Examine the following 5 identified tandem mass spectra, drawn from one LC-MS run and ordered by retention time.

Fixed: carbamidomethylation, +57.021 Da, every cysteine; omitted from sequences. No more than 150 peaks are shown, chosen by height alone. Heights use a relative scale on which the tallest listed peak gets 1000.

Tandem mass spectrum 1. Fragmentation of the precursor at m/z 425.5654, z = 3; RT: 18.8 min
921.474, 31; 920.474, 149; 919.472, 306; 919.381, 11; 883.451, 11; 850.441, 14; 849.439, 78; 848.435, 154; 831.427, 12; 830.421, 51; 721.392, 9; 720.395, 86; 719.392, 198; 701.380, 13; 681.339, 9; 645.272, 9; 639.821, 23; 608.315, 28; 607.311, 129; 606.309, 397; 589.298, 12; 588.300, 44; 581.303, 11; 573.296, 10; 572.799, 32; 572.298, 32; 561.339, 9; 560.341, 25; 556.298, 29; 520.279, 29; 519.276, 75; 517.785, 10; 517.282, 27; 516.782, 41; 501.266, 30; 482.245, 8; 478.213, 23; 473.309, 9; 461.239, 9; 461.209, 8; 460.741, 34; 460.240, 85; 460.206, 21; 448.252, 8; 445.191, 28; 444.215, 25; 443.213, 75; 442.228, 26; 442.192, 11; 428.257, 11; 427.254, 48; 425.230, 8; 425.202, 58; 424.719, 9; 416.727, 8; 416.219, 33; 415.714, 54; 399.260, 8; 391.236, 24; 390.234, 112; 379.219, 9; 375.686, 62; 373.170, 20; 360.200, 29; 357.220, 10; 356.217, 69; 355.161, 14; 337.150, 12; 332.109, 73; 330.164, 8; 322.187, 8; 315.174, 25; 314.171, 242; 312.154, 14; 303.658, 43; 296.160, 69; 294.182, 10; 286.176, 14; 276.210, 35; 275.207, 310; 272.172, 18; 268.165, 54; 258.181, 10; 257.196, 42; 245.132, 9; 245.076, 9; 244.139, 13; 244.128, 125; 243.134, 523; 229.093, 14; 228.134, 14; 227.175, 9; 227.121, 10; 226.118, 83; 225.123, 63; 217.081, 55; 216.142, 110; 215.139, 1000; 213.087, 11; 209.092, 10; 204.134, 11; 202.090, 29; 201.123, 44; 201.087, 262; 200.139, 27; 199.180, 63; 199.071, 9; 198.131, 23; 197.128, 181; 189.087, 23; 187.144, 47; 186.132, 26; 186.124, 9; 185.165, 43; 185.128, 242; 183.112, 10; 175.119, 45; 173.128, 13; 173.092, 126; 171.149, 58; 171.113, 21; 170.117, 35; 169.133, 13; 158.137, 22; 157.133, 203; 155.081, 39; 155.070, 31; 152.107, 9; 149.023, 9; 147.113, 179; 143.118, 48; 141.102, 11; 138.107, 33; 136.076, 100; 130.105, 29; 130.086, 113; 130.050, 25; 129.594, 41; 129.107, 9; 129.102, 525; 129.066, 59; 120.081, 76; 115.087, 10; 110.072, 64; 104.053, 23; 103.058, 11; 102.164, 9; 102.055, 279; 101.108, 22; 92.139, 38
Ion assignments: imm(K) 101.108, imm(E) 102.055, imm(E) isotope 103.058, y1-H2O 129.102, y2-NH3++ 129.594, y1-NH3 130.086, y2++ 138.107, y1 147.113, internal-IA-CO 157.133, internal-IA-CO isotope 158.137, internal-AE-CO 173.092, internal-IS-CO 173.128, internal-IS-H2O 183.112, internal-IA 185.128, internal-IA isotope 186.132, internal-SE-CO 189.087, internal-SE-H2O 199.071, internal-AE 201.087, internal-IS 201.123, internal-AE isotope 202.090, a2 215.139, a2 isotope 216.142, internal-SE 217.081, b2-H2O 225.123, b2 243.134, internal-DK 244.128, b2 isotope 244.139, internal-ED 245.076, internal-DK isotope 245.132, y2-H2O 257.196, y2-NH3 258.181, y2 275.207, y2 isotope 276.210, internal-EIA-H2O 296.160, y5++ 303.658, internal-EIS-H2O 312.154, internal-EIA 314.171, internal-EIA isotope 315.174, internal-EIS 330.164, internal-SED 332.109, internal-EDK-H2O 355.161, b3 356.217, b3 isotope 357.220, y6++ 360.200, internal-EDK 373.170, y3 390.234, y3 isotope 391.236, a4 399.260, y7-H2O++ 415.714, y7-H2O++ isotope 416.219, b4 427.254, b4 isotope 428.257, internal-EIAE 443.213, internal-EIAE isotope 444.215, internal-ISED 445.191, internal-SEDK 460.206, y8++ 460.240, y8++ isotope 460.741, internal-SEDK isotope 461.209, y8++ 2nd isotope 461.239, y4-H2O 501.266, y9++ 516.782, y9++ isotope 517.282, y9++ 2nd isotope 517.785, y4 519.276, y4 isotope 520.279, b5 556.298, y10-H2O++ 572.298, y10-H2O++ isotope 572.799, y10-H2O++ 2nd isotope 573.296, y10++ 581.303, y5-H2O 588.300, y5-H2O isotope 589.298, y5 606.309, y5 isotope 607.311, y5 2nd isotope 608.315, y6-H2O 701.380, y6 719.392, y6 isotope 720.395, y6 2nd isotope 721.392, y7-H2O 830.421, y7-H2O isotope 831.427, y7 848.435, y7 isotope 849.439, y7 2nd isotope 850.441, y8 919.472, y8 isotope 920.474, y8 2nd isotope 921.474
Suggested sequence: IEIAEISEDKK
Certainty: firm, 99%
Other possibilities: -
Bond coverage: 10 of 10 | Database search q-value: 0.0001 | Protein: DNA-directed RNA polymerase subunit alpha (rpoA, C7GCX5) | Protein positions: 9-19

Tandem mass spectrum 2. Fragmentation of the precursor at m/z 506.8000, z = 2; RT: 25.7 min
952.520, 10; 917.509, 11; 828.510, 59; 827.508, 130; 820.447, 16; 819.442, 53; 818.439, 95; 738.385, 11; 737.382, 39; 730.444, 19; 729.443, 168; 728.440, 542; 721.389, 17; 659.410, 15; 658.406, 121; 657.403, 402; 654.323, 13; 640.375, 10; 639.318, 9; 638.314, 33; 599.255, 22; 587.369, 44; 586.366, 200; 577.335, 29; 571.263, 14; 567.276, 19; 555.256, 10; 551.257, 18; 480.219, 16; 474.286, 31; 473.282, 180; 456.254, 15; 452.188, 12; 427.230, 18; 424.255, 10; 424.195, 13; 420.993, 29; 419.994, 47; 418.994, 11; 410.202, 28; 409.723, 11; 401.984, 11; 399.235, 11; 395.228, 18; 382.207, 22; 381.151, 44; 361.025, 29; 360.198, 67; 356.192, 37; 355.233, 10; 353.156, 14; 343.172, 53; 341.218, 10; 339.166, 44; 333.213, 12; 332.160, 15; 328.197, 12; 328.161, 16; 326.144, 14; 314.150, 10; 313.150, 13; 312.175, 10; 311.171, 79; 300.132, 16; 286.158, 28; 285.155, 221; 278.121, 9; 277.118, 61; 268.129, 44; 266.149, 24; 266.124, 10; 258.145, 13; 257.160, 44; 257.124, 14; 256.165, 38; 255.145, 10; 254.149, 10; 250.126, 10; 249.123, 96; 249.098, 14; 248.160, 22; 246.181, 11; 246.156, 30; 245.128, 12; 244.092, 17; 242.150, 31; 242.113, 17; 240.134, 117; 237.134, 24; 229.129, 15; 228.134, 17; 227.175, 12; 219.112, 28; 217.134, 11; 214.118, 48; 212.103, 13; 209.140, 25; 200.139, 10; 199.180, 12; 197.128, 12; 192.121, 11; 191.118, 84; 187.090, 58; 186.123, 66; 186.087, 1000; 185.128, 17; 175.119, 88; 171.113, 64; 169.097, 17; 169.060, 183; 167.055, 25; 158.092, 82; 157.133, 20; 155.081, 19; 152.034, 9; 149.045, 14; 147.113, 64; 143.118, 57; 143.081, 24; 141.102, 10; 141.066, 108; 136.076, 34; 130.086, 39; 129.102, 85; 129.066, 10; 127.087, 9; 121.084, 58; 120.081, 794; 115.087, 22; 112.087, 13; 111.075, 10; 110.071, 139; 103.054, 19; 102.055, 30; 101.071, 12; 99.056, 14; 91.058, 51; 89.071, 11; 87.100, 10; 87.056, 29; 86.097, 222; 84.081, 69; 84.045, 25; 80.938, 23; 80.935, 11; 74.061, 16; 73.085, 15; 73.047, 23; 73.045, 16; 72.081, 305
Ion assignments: imm(V) 72.081, imm(V) isotope 73.085, imm(L/I) 86.097, imm(N) 87.056, imm(L/I) isotope 87.100, imm(R-NH3) 112.087, internal-AA-CO 115.087, internal-AA 143.081, internal-VA-CO 143.118, internal-AL-CO 157.133, a2 158.092, b2-NH3 169.060, internal-VA 171.113, y1 175.119, internal-AL 185.128, b2 186.087, internal-NV-CO 186.123, b2 isotope 187.090, internal-LI-CO 199.180, internal-IN-CO 200.139, internal-NV 214.118, internal-LI 227.175, internal-IN 228.134, y2-NH3 229.129, internal-VAA 242.150, y2 246.156, internal-AAL 256.165, a3 257.160, b3-NH3 268.129, b3 285.155, b3 isotope 286.158, a4 328.197, b4-NH3 339.166, internal-LIN 341.218, y3-NH3 343.172, internal-VAAL 355.233, b4 356.192, y3 360.198, a5 399.235, b5-NH3 410.202, b5 427.230, y4-NH3 456.254, y4 473.282, y4 isotope 474.286, y5 586.366, y5 isotope 587.369, y6-NH3 640.375, y6 657.403, y6 isotope 658.406, y6 2nd isotope 659.410, y7 728.440, y7 isotope 729.443, y7 2nd isotope 730.444, y8 827.508, y8 isotope 828.510
Suggested sequence: ANVAALINAR
Certainty: firm, 99%
Other possibilities: -
Bond coverage: 8 of 9 | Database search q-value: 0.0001

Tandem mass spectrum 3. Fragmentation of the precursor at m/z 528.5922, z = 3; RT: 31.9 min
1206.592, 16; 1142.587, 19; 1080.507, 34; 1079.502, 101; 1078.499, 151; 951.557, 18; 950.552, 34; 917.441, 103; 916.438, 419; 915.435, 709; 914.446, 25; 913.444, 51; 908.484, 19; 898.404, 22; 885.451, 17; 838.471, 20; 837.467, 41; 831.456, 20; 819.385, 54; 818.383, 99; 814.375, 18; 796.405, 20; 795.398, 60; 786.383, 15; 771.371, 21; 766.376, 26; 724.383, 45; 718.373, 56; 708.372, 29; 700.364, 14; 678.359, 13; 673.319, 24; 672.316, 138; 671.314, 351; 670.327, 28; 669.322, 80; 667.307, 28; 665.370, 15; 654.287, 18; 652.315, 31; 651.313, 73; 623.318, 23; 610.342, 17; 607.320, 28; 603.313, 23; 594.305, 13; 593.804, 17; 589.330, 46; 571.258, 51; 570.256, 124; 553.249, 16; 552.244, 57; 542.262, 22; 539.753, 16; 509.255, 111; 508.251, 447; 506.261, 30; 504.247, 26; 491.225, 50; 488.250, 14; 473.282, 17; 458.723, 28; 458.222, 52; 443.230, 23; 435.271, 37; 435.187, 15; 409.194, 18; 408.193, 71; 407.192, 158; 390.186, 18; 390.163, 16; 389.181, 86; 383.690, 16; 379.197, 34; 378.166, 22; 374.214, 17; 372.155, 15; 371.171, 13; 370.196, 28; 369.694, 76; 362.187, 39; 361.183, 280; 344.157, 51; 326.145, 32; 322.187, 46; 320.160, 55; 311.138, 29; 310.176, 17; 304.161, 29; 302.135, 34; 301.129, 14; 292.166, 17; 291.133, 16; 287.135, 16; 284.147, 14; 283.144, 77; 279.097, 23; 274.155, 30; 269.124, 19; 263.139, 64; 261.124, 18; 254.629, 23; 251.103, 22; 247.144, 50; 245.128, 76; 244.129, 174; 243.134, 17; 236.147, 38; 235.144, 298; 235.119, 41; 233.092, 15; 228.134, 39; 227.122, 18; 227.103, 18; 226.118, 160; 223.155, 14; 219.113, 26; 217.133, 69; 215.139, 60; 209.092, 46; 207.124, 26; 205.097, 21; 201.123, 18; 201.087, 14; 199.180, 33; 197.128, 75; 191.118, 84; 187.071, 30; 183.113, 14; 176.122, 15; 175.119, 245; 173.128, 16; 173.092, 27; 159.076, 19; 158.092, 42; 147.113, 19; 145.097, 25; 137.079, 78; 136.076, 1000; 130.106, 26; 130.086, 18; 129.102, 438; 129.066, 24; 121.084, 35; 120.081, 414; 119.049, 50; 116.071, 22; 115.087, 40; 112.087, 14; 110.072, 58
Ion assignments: imm(R-NH3) 112.087, imm(F) 120.081, imm(F) isotope 121.084, imm(Y) 136.076, imm(Y) isotope 137.079, y1-NH3 158.092, internal-GE-CO 159.076, y1 175.119, y1 isotope 176.122, internal-GE 187.071, internal-FG 205.097, a2 235.144, a2 isotope 236.147, internal-DK 244.129, b2-H2O 245.128, internal-YD-CO 251.103, y4++ 254.629, internal-YP 261.124, b2 263.139, internal-YD 279.097, internal-FY-CO 283.144, internal-FY-CO isotope 284.147, y2-NH3 287.135, internal-KY 292.166, y2 304.161, internal-FY 311.138, y3-NH3 344.157, y3 361.183, y3 isotope 362.187, b3 378.166, b6++ 383.690, internal-YDK 407.192, internal-YPF 408.193, internal-YPF isotope 409.194, y7++ 458.222, y7++ isotope 458.723, b4-H2O 488.250, y4-NH3 491.225, internal-DKYP 504.247, b4 506.261, y4 508.251, y4 isotope 509.255, y8++ 539.753, internal-YDKY 570.256, internal-YPFY 571.258, b5-H2O 651.313, b5-H2O isotope 652.315, y5-NH3 654.287, b5 669.322, b5 isotope 670.327, y5 671.314, y5 isotope 672.316, y5 2nd isotope 673.319, b6 766.376, y6 818.383, y6 isotope 819.385, a7 885.451, y7-NH3 898.404, b7 913.444, b7 isotope 914.446, y7 915.435, y7 isotope 916.438, y7 2nd isotope 917.441, y8 1078.499, y8 isotope 1079.502, y8 2nd isotope 1080.507, y9 1206.592
Suggested sequence: VYDKYPFYFGER
Certainty: firm, 99%
Other possibilities: -
Bond coverage: 10 of 11 | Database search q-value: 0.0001 | Protein: Cytidylate kinase (cmk_7, C7G862) | Protein positions: 43-54

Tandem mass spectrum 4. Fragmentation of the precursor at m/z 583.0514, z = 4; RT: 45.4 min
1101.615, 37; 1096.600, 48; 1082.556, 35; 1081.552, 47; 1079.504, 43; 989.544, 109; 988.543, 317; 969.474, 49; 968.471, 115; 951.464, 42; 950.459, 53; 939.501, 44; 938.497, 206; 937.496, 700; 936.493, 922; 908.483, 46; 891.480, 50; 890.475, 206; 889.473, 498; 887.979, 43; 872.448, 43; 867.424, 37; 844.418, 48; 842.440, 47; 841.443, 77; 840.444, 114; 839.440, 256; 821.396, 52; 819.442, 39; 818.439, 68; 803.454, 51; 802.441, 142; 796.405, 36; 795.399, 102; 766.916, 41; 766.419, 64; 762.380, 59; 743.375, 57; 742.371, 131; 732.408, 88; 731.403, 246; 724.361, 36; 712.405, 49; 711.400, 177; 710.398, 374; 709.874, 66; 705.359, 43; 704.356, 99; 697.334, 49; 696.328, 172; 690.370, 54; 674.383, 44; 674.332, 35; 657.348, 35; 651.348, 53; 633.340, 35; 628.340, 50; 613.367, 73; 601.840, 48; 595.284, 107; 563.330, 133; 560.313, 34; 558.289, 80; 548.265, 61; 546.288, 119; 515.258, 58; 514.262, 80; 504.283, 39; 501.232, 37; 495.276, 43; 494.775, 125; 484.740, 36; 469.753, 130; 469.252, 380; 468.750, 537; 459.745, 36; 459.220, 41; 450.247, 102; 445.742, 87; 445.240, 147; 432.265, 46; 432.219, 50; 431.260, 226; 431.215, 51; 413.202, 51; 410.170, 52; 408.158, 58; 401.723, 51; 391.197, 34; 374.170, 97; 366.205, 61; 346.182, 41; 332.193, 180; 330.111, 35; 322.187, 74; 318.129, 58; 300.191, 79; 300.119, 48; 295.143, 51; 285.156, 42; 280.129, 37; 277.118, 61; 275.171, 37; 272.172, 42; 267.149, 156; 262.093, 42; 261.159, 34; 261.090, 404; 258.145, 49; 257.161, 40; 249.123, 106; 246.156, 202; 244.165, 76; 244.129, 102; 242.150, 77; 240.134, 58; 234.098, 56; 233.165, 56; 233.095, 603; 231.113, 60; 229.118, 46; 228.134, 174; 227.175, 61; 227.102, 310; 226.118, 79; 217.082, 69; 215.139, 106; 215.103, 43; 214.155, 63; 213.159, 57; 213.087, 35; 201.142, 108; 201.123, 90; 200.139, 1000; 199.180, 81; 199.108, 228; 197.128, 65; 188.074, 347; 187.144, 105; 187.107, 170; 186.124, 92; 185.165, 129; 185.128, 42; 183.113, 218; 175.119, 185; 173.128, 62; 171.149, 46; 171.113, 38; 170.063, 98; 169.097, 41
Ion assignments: a2 233.095, a2 isotope 234.098, y2-H2O 257.161, y2-NH3 258.145, b2 261.090, b2 isotope 262.093, y2 275.171, internal-VGQ 285.156, internal-SET-H2O 300.119, internal-IVS 300.191, internal-SET 318.129, y3 332.193, y7++ 366.205, internal-FDK 391.197, y8++ 401.723, b3 408.158, internal-FFD 410.170, internal-LSET 431.215, y4 431.260, y4 isotope 432.265, y9++ 445.240, y9++ isotope 445.742, y10++ 494.775, y10++ isotope 495.276, internal-FDKL 504.283, y5 546.288, y12++ 601.840, y6 674.383, y19+++ 690.370, y14++ 709.874, y7 731.403, y7 isotope 732.408, y15++ 766.419, y15++ isotope 766.916, y8 802.441, y9-NH3 872.448, y17++ 887.979, y9 889.473, y9 isotope 890.475, y9 2nd isotope 891.480, y10 988.543, y10 isotope 989.544
Suggested sequence: MEFFDKLSETIVSAGKDVGQK
Certainty: firm, 99%
Other possibilities: -
Bond coverage: 15 of 20 | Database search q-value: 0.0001 | Protein: Zinc-ribbon domain-containing protein (RIL182_00081, C7GAT5) | Protein positions: 1-21

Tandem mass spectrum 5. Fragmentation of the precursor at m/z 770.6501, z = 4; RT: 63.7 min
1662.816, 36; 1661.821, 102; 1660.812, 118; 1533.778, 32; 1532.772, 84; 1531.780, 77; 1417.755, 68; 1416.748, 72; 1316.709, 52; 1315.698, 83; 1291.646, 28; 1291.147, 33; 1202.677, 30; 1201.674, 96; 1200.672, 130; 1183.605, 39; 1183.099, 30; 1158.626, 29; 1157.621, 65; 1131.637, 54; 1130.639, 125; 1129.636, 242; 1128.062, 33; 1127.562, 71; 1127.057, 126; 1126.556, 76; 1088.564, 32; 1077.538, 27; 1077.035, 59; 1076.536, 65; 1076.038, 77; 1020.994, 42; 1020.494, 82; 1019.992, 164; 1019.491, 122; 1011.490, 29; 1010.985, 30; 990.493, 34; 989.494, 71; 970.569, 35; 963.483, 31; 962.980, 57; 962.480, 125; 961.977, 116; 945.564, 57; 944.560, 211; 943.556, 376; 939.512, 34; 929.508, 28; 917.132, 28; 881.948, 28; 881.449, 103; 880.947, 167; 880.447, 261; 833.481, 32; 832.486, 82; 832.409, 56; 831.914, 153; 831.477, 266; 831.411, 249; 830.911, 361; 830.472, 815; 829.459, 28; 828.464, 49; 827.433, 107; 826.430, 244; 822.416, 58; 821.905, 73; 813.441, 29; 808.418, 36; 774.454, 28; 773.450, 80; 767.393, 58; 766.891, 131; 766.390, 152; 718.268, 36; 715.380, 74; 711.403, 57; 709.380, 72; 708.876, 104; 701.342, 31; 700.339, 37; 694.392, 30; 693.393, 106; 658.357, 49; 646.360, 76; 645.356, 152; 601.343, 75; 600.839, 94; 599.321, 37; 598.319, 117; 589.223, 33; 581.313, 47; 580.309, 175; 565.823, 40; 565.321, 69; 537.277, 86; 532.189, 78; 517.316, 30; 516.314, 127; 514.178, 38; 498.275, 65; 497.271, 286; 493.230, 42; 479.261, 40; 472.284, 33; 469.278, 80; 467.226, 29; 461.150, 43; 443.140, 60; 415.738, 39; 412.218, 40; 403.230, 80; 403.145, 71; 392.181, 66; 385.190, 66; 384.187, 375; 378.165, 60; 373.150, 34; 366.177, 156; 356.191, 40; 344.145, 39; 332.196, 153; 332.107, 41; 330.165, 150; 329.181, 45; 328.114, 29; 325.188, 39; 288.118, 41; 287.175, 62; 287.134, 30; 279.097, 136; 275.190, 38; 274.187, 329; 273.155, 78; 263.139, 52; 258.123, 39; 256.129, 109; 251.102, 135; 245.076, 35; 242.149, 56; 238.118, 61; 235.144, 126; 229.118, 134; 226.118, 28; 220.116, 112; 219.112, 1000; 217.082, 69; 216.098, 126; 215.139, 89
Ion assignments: internal-IT 215.139, internal-SQ 216.098, internal-DT 217.082, b2 219.112, b2 isotope 220.116, internal-LD 229.118, internal-YV-CO 235.144, internal-PAS-H2O 238.118, internal-QI 242.149, internal-ED 245.076, internal-DY-CO 251.102, internal-PAS 256.129, internal-AW 258.123, internal-YV 263.139, y2 274.187, y2 isotope 275.190, internal-DY 279.097, internal-ASQ 287.134, internal-TDA 288.118, internal-SQI 329.181, internal-TLD 330.165, internal-DTD 332.107, b3 332.196, internal-VED 344.145, internal-DAW 373.150, internal-DYV 378.165, internal-PASQ 384.187, internal-PASQ isotope 385.190, internal-LDY 392.181, internal-DTDA 403.145, y3 403.230, y7++ 415.738, internal-EDTD 461.150, y8++ 472.284, internal-TLDY 493.230, internal-PASQI 497.271, internal-PASQI isotope 498.275, y4 516.314, y4 isotope 517.316, y9++ 565.321, y9++ isotope 565.823, internal-PASQIT 598.319, internal-PASQIT isotope 599.321, y10++ 600.839, y10++ isotope 601.343, y5 645.356, y5 isotope 646.360, y11++ 658.357, y12++ 708.876, y12++ isotope 709.380, b7 715.380, y13++ 766.390, y13++ isotope 766.891, y13++ 2nd isotope 767.393, y6 773.450, y6 isotope 774.454, y7-NH3 813.441, y14-H2O++ 821.905, b8 828.464, y7 830.472, y14++ 830.911, y14++ isotope 831.411, y7 isotope 831.477, y14++ 2nd isotope 831.914, y14++ 3rd isotope 832.409, y7 2nd isotope 832.486, y15++ 880.447, y15++ isotope 880.947, y15++ 2nd isotope 881.449, y15++ 3rd isotope 881.948, b9 929.508, y8 943.556, y8 isotope 944.560, y8 2nd isotope 945.564, y16++ 961.977, y16++ isotope 962.480, y16++ 2nd isotope 962.980, y16++ 3rd isotope 963.483, y17-NH3++ 1010.985, y17-NH3++ isotope 1011.490, y17++ 1019.491, y17++ isotope 1019.992, y17++ 2nd isotope 1020.494, y17++ 3rd isotope 1020.994, y18++ 1076.038, y18++ isotope 1076.536, y18++ 2nd isotope 1077.035, y18++ 3rd isotope 1077.538, y19++ 1126.556, y19++ isotope 1127.057, y19++ 2nd isotope 1127.562, y19++ 3rd isotope 1128.062, y9 1129.636, y9 isotope 1130.639, y9 2nd isotope 1131.637, b11 1157.621, b11 isotope 1158.626, y20++ 1183.099, y20++ isotope 1183.605, y10 1200.672, y10 isotope 1201.674, y10 2nd isotope 1202.677, y11 1315.698, y11 isotope 1316.709, y12 1416.748, y12 isotope 1417.755, y13 1531.780, y13 isotope 1532.772, y13 2nd isotope 1533.778, y14 1660.812, y14 isotope 1661.821, y14 2nd isotope 1662.816
Suggested sequence: AFIPASQITLDYVEDTDAWIGKEIEVR
Certainty: firm, 99%
Other possibilities: -
Bond coverage: 21 of 26 | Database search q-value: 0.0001 | Protein: 30S ribosomal protein S1 (rpsA_1, C7G8Z2) | Protein positions: 132-158

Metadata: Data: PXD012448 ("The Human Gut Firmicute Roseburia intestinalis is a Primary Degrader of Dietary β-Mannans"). The sample was obtained from Roseburia intestinalis L1-82. Mid-exponential cultures; bead-beating lysis, TCA precipitation, SDS-PAGE cut into five slices, in-gel tryptic digestion, C18 ZipTip desalting; nanoLC-MS/MS on Q Exactive; MaxQuant label-free quantification. Experimental condition: strain: L1-82; genome: PRJNA30005; medium: YCFA with 0.5% glucose; time: mid-exponential phase. Cleaved with trypsin. The instrument was Q Exactive, and the fragmentation method was HCD.